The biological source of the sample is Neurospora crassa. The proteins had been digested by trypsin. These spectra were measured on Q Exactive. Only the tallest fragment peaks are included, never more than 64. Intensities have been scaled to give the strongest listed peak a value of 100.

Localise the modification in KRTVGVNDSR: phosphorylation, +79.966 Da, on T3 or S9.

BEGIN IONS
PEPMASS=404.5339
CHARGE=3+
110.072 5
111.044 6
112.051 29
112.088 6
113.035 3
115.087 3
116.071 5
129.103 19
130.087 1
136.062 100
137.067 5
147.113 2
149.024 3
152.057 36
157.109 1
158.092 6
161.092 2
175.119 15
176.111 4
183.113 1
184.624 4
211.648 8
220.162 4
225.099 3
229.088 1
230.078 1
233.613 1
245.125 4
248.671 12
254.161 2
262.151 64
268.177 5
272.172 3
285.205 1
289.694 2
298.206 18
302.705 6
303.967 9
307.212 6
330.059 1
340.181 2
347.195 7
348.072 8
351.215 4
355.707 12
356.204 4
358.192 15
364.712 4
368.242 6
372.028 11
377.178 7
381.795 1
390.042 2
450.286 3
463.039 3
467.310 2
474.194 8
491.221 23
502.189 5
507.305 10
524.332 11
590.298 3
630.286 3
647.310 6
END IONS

y2 at 262.151, y3 at 377.178 and y4 at 491.221 can be explained by T3 but not by S9. The modified site is T3, giving KRT(+79.97)VGVNDSR.

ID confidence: almost certain
What each peak is:
m/z 112.088: immonium R-NH3
m/z 157.109: y1-H2O
m/z 158.092: y1-NH3
m/z 175.119: y1
m/z 184.624: b3-H3PO4^2
m/z 225.099: b3-NH3^2
m/z 233.613: b3^2
m/z 245.125: y2-NH3
m/z 262.151: y2
m/z 268.177: b2-NH3
m/z 285.205: b2
m/z 368.242: b3-H3PO4
m/z 377.178: y3
m/z 467.310: b4-H3PO4
m/z 474.194: y4-NH3
m/z 491.221: y4
m/z 524.332: b5-H3PO4
m/z 630.286: y6-NH3
m/z 647.310: y6